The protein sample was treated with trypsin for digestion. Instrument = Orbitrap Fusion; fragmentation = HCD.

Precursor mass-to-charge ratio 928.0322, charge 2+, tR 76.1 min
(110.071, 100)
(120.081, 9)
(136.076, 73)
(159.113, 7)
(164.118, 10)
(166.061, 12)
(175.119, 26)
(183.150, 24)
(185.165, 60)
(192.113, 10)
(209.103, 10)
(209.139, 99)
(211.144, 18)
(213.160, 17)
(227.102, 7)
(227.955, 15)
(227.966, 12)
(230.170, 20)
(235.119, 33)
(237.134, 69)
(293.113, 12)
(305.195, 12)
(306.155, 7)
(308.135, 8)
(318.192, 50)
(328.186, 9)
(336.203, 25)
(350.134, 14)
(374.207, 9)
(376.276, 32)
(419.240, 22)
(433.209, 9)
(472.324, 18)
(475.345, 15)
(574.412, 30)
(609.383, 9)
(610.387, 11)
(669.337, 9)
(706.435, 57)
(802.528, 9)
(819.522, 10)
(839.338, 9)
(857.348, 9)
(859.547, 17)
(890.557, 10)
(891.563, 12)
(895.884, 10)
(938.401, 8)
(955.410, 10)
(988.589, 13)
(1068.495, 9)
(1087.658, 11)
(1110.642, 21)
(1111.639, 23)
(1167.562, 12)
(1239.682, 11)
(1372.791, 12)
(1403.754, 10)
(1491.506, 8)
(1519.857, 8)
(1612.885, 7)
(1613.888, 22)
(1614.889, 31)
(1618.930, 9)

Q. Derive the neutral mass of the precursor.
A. Evaluating 2 × (m/z − 1.00728) gives 1854.050 Da.

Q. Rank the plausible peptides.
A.
  HVVFGEVVEGLDVVK[+229.1629] (0.99)

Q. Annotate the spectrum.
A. {"376.276": "y1", "475.345": "y2", "574.412": "y3", "802.528": "y5", "859.547": "y6", "988.589": "y7", "1087.658": "y8", "1372.791": "y11", "1519.857": "y12", "1618.930": "y13", "237.134": "b2", "336.203": "b3", "669.337": "b6", "318.192": "b3-H2O", "209.139": "a2", "328.186": "EVV internal", "433.209": "VFGE internal", "110.071": "immonium H", "120.081": "immonium F", "230.170": "tag ion"}

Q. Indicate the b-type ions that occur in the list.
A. b2, b3 and b6.

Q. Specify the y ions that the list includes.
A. y1, y2, y3, y5, y6, y7, y8, y11, y12 and y13.

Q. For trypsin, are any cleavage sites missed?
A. No missed sites.

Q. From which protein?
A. Peptidyl-prolyl cis-trans isomerase (Cyp1, P25007), residues 189 to 203; it is shared, with other genes numbering 1.